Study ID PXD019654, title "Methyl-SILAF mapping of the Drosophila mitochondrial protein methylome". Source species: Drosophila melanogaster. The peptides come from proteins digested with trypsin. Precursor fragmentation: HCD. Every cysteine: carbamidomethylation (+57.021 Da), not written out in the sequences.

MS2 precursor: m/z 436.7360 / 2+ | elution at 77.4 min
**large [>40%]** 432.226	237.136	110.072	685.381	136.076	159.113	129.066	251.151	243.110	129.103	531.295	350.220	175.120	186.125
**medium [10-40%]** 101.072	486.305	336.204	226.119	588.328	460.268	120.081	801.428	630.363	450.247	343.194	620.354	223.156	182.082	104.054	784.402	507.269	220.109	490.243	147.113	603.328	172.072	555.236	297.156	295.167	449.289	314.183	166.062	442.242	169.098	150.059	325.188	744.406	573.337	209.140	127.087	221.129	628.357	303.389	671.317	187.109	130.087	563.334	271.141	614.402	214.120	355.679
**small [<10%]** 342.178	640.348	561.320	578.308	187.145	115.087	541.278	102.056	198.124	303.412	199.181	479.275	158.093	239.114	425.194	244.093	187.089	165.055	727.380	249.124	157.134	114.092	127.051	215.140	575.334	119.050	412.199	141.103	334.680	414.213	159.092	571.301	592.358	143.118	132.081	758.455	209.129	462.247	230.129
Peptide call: AGNVVHLY (0.99)
PTMs: none
Calculated monoisotopic mass: 871.4552 Da
Share of listed intensity explained: 36%
Cleavages seen: 7 of 7
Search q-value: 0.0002
Taxon: Drosophila melanogaster
Neutral mass: 871.457 Da
Residues the ladder does not order: none
Fragment annotation: 101.072 a_2, 110.072 H immonium, 129.066 b_2, 136.076 Y immonium, 182.082 y_1, 243.110 b_3, 271.141 int. GNV, 295.167 y_2, 314.183 a_4, 336.204 int. VVH, 342.178 b_4, 350.220 int. VHL, 414.213 y_3-18, 432.226 y_3, 449.289 int. VVHL, 450.247 int. NVVH, 531.295 y_4, 578.308 b_6, 630.363 y_5, 727.380 y_6-17, 744.406 y_6, 784.402 y_7-17, 801.428 y_7